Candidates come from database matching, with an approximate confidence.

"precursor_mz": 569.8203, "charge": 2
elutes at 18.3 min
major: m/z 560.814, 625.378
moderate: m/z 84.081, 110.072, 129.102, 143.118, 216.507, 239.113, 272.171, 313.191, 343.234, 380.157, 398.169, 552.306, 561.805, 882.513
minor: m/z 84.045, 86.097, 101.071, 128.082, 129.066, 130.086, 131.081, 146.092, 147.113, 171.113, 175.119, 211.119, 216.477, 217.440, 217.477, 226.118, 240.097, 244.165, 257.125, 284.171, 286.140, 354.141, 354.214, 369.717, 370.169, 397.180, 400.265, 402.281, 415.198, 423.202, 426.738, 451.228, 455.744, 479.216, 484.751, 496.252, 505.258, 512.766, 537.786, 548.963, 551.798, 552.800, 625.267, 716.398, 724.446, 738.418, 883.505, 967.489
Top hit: QQGTVPQKPR (confident, 99%)
Modifications: none
Elemental formula: C48H83N17O15
Calculated mass: 1137.6255 Da
Explained intensity: 45%
Backbone bonds with an ion: 6 of 9
Protein match: Polymerase delta-interacting protein 3 (Poldip3, Q8BG81)
Location: 103-112
Protein's organism: Mus musculus
Residues the ladder does not order: G3-T4, P6-Q7
Annotation: 84.045: Imm-Q-NH3, 84.081: Imm-K-NH3, 101.071: a1, 175.119: y1, 226.118: internal PQ, 239.113: b2-H2O, 240.097: b2-NH3, 257.125: b2, 272.171: y2, 313.191: y5^2, 354.214: y6-NH3^2, 397.180: b4-H2O, 398.169: b4-NH3, 400.265: y3, 415.198: b4, 496.252: b5-H2O, 560.814: precursor-H2O^2, 625.378: y5, 724.446: y6, 882.513: y8

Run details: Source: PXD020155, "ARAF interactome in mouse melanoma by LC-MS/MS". The sample was prepared from Mus musculus. Protease: trypsin. The spectra come from Q Exactive HF-X, and fragmentation was by HCD.